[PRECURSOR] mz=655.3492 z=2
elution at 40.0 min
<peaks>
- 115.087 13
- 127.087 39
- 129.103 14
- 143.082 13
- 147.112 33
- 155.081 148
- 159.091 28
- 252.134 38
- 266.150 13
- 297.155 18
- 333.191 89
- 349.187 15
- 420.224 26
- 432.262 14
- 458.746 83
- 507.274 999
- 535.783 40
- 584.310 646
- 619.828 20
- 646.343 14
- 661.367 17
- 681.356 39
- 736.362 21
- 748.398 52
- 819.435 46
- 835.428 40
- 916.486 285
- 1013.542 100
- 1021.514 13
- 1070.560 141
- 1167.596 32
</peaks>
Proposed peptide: AAPGPPASSAAVWK
ID confidence: confident, 99%
Modifications: none
Calculated monoisotopic mass: 1308.6826 Da
Error: +0.9 ppm
Bond coverage: 12 of 13
Species: Homo sapiens
Measured neutral mass: 1308.684 Da
Explained peaks: 115.087 a2 | 127.087 internal PG-28 | 129.103 y1-18 | 143.082 b2 | 147.112 y1 | 155.081 internal PG | 159.091 imm. W | 252.134 internal PGP | 266.150 internal PPA | 297.155 b4 | 333.191 y2 | 349.187 internal PGPP | 420.224 internal PGPPA | 432.262 y3 | 458.746 y9^2+ | 507.274 y10^2+ | 535.783 y11^2+ | 584.310 y12^2+ | 619.828 y13^2+ | 646.343 prec-18^2+ | 661.367 y6 | 736.362 b9 | 748.398 y7 | 819.435 y8 | 916.486 y9 | 1013.542 y10 | 1070.560 y11

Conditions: The sample derives from Homo sapiens. Fragmentation mode: HCD.